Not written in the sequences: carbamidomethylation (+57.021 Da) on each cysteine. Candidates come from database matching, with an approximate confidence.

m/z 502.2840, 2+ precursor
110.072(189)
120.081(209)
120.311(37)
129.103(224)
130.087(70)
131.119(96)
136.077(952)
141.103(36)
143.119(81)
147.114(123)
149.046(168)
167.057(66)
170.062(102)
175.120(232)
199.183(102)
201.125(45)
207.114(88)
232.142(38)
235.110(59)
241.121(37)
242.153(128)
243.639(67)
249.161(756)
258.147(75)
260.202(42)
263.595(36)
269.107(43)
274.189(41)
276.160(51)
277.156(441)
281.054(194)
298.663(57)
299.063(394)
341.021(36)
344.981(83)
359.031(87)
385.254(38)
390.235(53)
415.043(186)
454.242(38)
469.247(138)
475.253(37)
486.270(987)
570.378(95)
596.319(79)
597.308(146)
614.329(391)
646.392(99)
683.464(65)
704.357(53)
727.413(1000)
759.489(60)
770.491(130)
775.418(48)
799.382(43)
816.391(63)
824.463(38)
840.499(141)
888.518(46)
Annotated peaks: 175.120 [y1] | 385.254 [y3] | 614.329 [y5] | 727.413 [y6] | 840.499 [y7] | 277.156 [b2] | 596.319 [y5-H2O] | 298.663 [y5-H2O(2+)] | 486.270 [b4-H2O] | 249.161 [a2] | 136.077 [Y immonium]
Peptide: YILNDLPR, 0.98
Chemical formula: C46H74N12O13 | Share of listed intensity explained: 54% | Backbone bonds with an ion: 5 of 7 | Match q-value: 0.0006 | From protein: Doublecortin domain-containing protein 1 (DCDC1, M0R2J8) | Position in protein: 48-55 | Stretches of unproven order: N4-D5, L6-P7

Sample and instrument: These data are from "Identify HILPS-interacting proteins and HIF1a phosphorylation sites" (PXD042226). Origin (species): Homo sapiens. Sample conditions: material: RNA pull-down eluate; treatment: bait: biotinylated sense HILPS RNA. Digest: trypsin. How were the spectra acquired? On Q Exactive, using HCD.